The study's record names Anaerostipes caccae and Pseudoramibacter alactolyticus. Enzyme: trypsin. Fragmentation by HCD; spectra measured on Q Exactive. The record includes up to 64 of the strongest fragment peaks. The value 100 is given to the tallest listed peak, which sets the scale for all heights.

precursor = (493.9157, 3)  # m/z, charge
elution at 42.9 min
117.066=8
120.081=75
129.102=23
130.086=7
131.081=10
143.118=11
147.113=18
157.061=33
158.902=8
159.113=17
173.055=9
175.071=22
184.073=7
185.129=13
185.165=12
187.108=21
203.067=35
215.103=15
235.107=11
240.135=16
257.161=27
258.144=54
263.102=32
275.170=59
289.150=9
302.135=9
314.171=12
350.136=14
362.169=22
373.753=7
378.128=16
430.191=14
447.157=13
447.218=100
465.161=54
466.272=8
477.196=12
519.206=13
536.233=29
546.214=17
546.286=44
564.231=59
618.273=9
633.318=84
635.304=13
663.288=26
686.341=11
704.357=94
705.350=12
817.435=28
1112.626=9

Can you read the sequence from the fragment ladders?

The precursor is at m/z 493.9157, its charge is 3+, and its neutral mass is 1478.725 Da.

y ladder, starting at 19.018 for water plus a proton, read from the C-terminus:
y1 147.113: +128.095 = K
y2 275.170: +128.057 = Q
y4 447.218: +172.048 = a gap that may be D + G (this step gives no order)
y5 546.286: +99.068 = V
y6 633.318: +87.032 = S
y7 704.357: +71.039 = A
y8 817.435: +113.078 = L/I
MH+ exceeds the last y ion by 662.30, corresponding to a gap of unknown composition

We read the b series from the N-terminus, starting from a proton (1.007):
b2 203.067: +202.060 = a gap that may be A + M, or D + S (this step gives no order)
b3 350.136: +147.069 = F
b4 465.161: +115.025 = D
b5 564.231: +99.070 = V
b6 663.288: +99.057 = V

Partial sequence: [202.060]FDVVLASV[172.048]QK. L stands for leucine or isoleucine, which have the same mass.

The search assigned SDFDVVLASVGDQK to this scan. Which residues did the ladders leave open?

- SD: calculated 202.059, observed 202.060
- GD: calculated 172.048, observed 172.048
The peptide's calculated mass is 1478.725 Da.

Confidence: 99%
Identified fragments: y(4) (447.218), y(7) (704.357), y(6) (633.318), imm(F) (120.081), b(5) (564.231), y(2) (275.170), y(2)-17 (258.144), b(4) (465.161), y(5) (546.286), b(2) (203.067), DF internal (263.102), a(5) (536.233), y(8) (817.435), y(2)-18 (257.161), b(6) (663.288), y(1)-18 (129.102), FDV internal (362.169), a(2) (175.071), SV internal (187.108), y(1) (147.113), SV-28 internal (159.113), b(5)-18 (546.214), DFD internal (378.128), DV internal (215.103), y(4)-17 (430.191), b(3) (350.136), a(6) (635.304), LA internal (185.129), b(4)-18 (447.157), DVV internal (314.171), DFDV internal (477.196), DF-28 internal (235.107), y(7)-18 (686.341), GD internal (173.055), y(1)-17 (130.086)